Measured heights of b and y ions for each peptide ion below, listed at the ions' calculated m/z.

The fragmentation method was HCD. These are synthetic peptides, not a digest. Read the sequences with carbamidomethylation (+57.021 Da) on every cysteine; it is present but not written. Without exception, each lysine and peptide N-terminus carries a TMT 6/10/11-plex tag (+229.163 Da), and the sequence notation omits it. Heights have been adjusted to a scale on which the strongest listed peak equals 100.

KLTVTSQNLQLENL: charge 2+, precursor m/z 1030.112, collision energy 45
132.1019,6 y1
246.1448,9 y2
587.4281,100 b1
608.8869,79 b7 2+
665.9084,93 b8 2+
700.5121,39 b2
722.4504,10 b9 2+
801.5599,52 b3
900.6282,32 b4
1001.6760,23 b5
1088.7080,15 b6
1216.7666,8 b7
1330.8094,15 b8

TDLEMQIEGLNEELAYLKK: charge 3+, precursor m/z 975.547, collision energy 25
331.2179,19 b1
367.2704,17 y2 2+
376.2757,79 y1
423.8125,14 y3 2+
446.2448,100 b2
505.3441,50 y4 2+
540.8627,34 y5 2+
559.3289,19 b3
597.4047,54 y6 2+
661.9260,39 y7 2+
688.3715,63 b4
726.4473,14 y8 2+
733.5336,59 y2
783.4688,37 y9 2+
819.4120,39 b5
840.0108,7 y10 2+
846.6177,54 y3
868.5215,87 y11 2+
933.0428,61 y12 2+
947.4705,79 b6
989.5849,39 y13 2+
1009.6810,73 y4
1053.6141,33 y14 2+
1060.5546,63 b7
1080.7181,59 y5
1119.1344,51 y15 2+
1183.6558,26 y16 2+
1189.5972,64 b8
1193.8022,24 y6
1240.1978,83 y17 2+
1246.6187,26 b9
1275.1823,61 b18 2+
1297.7112,20 y18 2+
1322.8448,19 y7
1359.7028,30 b10
1451.8873,9 y8
1473.7456,9 b11
1565.9303,13 y9
1731.8308,10 b13
1915.9520,6 b15

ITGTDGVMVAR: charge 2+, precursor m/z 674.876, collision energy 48
175.1190,100 y1
246.1561,17 y2
343.2543,41 b1
345.2245,9 y3
444.3019,12 b2
476.2650,6 y4
501.3234,9 b3
575.3334,2 y5
602.3711,6 b4
632.3549,54 y6
717.3980,25 b5
747.3818,3 y7
774.4195,42 b6
873.4879,15 b7
905.4509,3 y9
1004.5284,3 b8
1006.4986,5 y10

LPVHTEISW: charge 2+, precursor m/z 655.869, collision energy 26
205.0972,4 y1
292.1292,9 y2
338.7208,7 b4 2+
343.2543,4 b1
389.2447,12 b5 2+
405.2133,2 y3
453.7660,100 b6 2+
510.3080,75 b7 2+
534.2559,1 y4
539.3754,9 b3
553.8240,57 b8 2+
635.3035,2 y5
676.4344,13 b4
772.3624,2 y6
777.4821,4 b5
906.5247,6 b6
968.4836,2 y8
1019.6087,4 b7
1106.6407,1 b8

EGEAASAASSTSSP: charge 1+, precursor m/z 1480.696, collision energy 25
359.2128,7 b1
545.2769,14 b3
616.3140,14 b4
687.3511,30 b5
774.3831,20 b6
845.4202,33 b7
916.4573,52 b8
1003.4894,23 b9
1090.5214,24 b10
1191.5691,28 b11
1278.6011,38 b12
1365.6332,100 b13

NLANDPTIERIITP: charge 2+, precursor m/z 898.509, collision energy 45
116.0706,12 y1
217.1183,7 y2
344.2131,100 b1
457.2972,46 b2
528.3343,26 b3
599.3875,10 y5
642.3773,19 b4
677.3698,5 b10 2+
728.4301,2 y6
757.4042,69 b5
841.5142,5 y7
854.4570,1 b6
942.5618,24 y8
955.5046,11 b7
1039.6146,37 y9
1068.5887,2 b8
1197.6312,2 b9
1452.8057,1 y13

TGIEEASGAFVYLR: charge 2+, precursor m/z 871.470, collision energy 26
175.1190,100 y1
288.2030,12 y2
331.2179,72 b1
388.2393,34 b2
451.2664,25 y3
501.3234,69 b3
550.3348,9 y4
630.3660,73 b4
697.4032,12 y5
759.4086,67 b5
768.4403,6 y6
825.4617,20 y7
830.4457,40 b6
912.4938,40 y8
917.4777,20 b7
974.4992,17 b8
983.5309,60 y9
1045.5364,44 b9
1112.5735,51 y10
1192.6047,42 b10
1241.6161,57 y11
1291.6731,45 b11
1354.7002,10 y12
1411.7216,48 y13
1454.7365,22 b12
1567.8206,26 b13